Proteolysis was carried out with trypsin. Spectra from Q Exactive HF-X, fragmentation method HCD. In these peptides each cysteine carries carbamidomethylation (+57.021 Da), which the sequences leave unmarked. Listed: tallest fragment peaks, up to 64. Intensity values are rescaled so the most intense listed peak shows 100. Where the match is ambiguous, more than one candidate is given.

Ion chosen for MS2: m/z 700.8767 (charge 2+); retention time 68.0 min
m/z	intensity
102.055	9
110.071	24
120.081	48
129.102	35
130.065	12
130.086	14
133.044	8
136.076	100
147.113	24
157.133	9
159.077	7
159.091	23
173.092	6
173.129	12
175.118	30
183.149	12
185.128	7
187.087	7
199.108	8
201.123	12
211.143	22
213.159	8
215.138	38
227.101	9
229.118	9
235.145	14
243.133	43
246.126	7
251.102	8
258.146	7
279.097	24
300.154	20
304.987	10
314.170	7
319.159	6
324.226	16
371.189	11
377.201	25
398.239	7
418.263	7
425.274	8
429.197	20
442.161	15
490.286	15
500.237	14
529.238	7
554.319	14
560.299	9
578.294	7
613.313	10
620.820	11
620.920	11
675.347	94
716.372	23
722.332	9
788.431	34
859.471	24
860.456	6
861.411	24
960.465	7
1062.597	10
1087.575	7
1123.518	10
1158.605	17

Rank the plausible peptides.
IEADLAIPCTGLK (prob. 99%)

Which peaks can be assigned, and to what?
102.055 → immonium E
129.102 → y1-H2O
130.086 → y1-NH3
133.044 → immonium C(cam)
147.113 → y1
215.138 → a2
243.133 → b2
300.154 → ADL internal
314.170 → b3
371.189 → ADLA internal
418.263 → y4
429.197 → b4
529.238 → PCTGL internal
578.294 → y5
613.313 → b6
675.347 → y6
788.431 → y7
859.471 → y8
1087.575 → y10
1158.605 → y11

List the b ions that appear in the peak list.
b2, b3, b4 and b6.

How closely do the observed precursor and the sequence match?
Error +0.5 ppm vs. calculated m/z 700.8763.

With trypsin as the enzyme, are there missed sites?
No missed cleavages.